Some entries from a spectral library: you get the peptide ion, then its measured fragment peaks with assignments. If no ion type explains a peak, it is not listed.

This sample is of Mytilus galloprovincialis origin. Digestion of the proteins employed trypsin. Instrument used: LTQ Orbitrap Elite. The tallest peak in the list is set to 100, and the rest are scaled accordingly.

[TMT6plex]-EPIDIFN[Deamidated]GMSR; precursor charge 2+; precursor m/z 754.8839
'104.052','4' = immonium M
'112.086','4' = immonium R-NH3
'120.080','14' = immonium F
'158.092','11' = y1-NH3
'175.119','30' = y1
'183.149','16' = int PI-CO
'211.145','6' = int PI
'230.170','78' = whole tag
'245.124','20' = y2-NH3
'262.151','5' = y2
'326.171','39' = int PID
'331.217','49' = a1
'359.212','39' = b1
'433.185','10' = y4-NH3
'439.254','6' = int PIDI
'450.212','100' = y4
'456.265','6' = b2
'541.353','4' = a3
'547.229','4' = y5-H2O
'548.214','11' = y5-NH3
'565.238','28' = y5
'569.347','5' = b3
'684.376','42' = b4
'712.306','8' = y6
'797.457','6' = b5
'825.390','14' = y7
'940.411','6' = y8
'944.518','4' = b6
'1053.502','4' = y9
'1150.556','21' = y10
Confidence: 99%

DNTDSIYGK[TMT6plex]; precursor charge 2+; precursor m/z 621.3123
'136.075','9' = immonium Y
'185.055','19' = int DS-H2O
'189.087','3' = int TD-CO
'199.071','6' = int TD-H2O
'202.082','14' = a2
'203.066','4' = int DS
'212.066','6' = b2-H2O
'213.050','11' = b2-NH3
'216.097','4' = int NT
'217.081','10' = int TD
'230.077','32' = b2
'230.170','36' = whole tag
'286.103','14' = int TDS-H2O
'303.130','2' = a3
'304.113','7' = int TDS
'313.114','9' = b3-H2O
'314.098','6' = b3-NH3
'331.124','5' = b3
'376.275','18' = y1
'428.140','3' = b4-H2O
'429.124','4' = b4-NH3
'433.296','65' = y2
'446.152','3' = b4
'515.173','4' = b5-H2O
'516.154','3' = b5-NH3
'596.359','100' = y3
'709.442','12' = y4
'796.475','13' = y5
'911.501','6' = y6
Confidence: 99%